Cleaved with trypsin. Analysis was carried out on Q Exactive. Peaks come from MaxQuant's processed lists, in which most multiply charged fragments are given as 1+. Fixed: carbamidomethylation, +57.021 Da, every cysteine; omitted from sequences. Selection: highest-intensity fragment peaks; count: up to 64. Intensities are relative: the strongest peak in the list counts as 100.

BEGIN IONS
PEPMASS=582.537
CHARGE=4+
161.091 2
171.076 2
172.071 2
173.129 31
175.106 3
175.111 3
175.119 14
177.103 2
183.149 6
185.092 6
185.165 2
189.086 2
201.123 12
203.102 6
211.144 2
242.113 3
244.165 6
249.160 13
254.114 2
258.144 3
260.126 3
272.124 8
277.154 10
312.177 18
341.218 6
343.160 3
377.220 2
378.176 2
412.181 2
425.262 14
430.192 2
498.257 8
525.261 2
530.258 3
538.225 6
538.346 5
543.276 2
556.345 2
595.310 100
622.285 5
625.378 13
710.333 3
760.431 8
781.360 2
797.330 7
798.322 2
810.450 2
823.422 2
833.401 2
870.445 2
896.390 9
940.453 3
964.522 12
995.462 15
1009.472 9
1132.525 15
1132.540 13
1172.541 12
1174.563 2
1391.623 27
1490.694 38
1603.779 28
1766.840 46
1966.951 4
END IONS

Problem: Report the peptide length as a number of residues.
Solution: Number of residues: 20.

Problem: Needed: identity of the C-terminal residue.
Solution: R, that is, arginine.

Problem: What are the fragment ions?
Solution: internal TS-CO = 161.091, internal TS-H2O = 171.076, internal SI-CO = 173.129, internal TT-CO = 175.106, y1 = 175.119, internal TT-H2O = 185.092, internal TS = 189.086, internal SI = 201.123, internal TT = 203.102, b3-H2O = 242.113, internal IY-CO = 249.160, b3 = 260.126, internal IY = 277.154, y2 = 312.177, b4-H2O = 343.160, y9^3 = 378.176, b5-H2O = 430.192, y3 = 498.257, b6-H2O = 543.276, y4 = 595.310, y10-NH3^2 = 622.285, y5 = 710.333, y6 = 823.422, y8 = 995.462, y9 = 1132.525, y11 = 1391.623, y12 = 1490.694, y13 = 1603.779, y14 = 1766.840, y16 = 1966.951

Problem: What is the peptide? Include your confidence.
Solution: SATTSIYLVMQHGDIDPWHR
Estimated confidence: 0.98
Also possible: none found

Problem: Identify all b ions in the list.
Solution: b3.